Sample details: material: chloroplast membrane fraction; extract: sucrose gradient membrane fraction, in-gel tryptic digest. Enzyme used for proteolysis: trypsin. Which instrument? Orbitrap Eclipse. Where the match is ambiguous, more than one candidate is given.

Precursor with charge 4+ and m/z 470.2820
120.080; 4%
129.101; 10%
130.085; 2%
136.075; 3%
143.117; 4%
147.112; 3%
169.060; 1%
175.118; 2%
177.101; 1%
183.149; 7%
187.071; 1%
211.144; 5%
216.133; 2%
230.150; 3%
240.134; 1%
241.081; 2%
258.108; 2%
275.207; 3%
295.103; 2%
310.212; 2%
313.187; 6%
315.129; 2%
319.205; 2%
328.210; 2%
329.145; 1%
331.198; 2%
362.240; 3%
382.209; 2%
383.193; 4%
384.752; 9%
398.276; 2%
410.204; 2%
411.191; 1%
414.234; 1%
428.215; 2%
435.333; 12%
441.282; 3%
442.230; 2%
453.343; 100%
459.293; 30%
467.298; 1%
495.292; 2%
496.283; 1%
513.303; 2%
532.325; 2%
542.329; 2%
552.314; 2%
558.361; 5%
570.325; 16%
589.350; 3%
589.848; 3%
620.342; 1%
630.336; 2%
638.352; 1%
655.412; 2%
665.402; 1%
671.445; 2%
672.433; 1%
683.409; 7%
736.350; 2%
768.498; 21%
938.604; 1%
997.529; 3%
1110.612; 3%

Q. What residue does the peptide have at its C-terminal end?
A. The residue is lysine (K).

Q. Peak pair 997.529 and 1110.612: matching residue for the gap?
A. The gap comes to 113.083. The residue that fits is leucine or isoleucine (L/I), residue mass 113.084.

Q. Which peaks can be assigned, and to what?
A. 129.101 y(1)-18 | 130.085 y(1)-17 | 147.112 y(1) | 230.150 y(4)(2+) | 275.207 y(2) | 310.212 int PLV | 313.187 int PSK | 315.129 int QEG | 329.145 int GVDG | 362.240 y(3) | 384.752 y(7)(2+) | 398.276 b(4) | 428.215 int GIQE | 441.282 y(4)-18 | 459.293 y(4) | 495.292 b(5)-18 | 513.303 b(5) | 542.329 a(6) | 552.314 b(6)-18 | 558.361 y(5) | 570.325 b(6) | 589.350 y(11)-18(2+) | 589.848 y(11)-17(2+) | 655.412 a(7) | 665.402 b(7)-18 | 671.445 y(6) | 683.409 b(7) | 768.498 y(7) | 938.604 y(9) | 997.529 b(10) | 1110.612 b(11)

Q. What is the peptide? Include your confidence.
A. KLGVDGIQEGIPLVPSKK, probability 0.99